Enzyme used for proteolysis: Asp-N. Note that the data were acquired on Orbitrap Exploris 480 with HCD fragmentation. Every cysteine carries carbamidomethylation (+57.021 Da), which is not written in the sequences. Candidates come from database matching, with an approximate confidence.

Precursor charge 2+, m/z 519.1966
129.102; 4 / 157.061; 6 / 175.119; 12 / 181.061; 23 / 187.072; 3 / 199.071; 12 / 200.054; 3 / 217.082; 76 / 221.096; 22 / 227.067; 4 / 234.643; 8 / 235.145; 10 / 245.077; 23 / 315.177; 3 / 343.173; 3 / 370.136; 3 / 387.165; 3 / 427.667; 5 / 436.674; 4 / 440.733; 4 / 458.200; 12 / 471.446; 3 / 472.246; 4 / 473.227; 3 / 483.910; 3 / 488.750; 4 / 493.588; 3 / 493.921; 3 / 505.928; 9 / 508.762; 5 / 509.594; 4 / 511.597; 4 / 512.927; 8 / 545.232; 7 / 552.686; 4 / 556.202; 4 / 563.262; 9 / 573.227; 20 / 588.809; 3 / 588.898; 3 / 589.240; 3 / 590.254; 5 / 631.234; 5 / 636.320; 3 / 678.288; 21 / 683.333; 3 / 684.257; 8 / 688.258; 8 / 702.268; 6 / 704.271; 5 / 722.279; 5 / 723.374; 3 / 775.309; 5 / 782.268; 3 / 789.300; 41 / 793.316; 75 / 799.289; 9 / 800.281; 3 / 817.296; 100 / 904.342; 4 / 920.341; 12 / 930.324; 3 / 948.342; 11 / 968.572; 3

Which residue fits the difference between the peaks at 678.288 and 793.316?
Between the peaks lies a gap of 115.028, matching aspartate (D), for which the residue mass is 115.027.

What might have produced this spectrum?
DEDDRGEMA [near certain]

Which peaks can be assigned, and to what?
| m/z | ion |
|---|---|
| 817.296 | b7 |
| 217.082 | a2 |
| 793.316 | y7 |
| 789.300 | a7 |
| 245.077 | b2 |
| 221.096 | y2 |
| 678.288 | y6 |
| 458.200 | internal DRGE |
| 920.341 | a8 |
| 948.342 | b8 |
| 799.289 | b7-H2O |
| 563.262 | y5 |
| 688.258 | b6 |
| 631.234 | b5 |
| 775.309 | y7-H2O |
| 904.342 | y8-H2O |
| 227.067 | b2-H2O |
| 930.324 | b8-H2O |
| 187.072 | internal GE |
| 387.165 | internal DDR |
| 343.173 | internal RGE |

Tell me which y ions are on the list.
y2, y5, y6 and y7.

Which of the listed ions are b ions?
b2, b5, b6, b7 and b8.

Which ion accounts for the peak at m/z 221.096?
The peak at m/z 221.096 belongs to y2, i.e. the last 2 residues (MA), charge 1+.

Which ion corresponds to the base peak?
m/z 817.296 is labelled b7, which refers to the first 7 residues (DEDDRGE), charge 1+.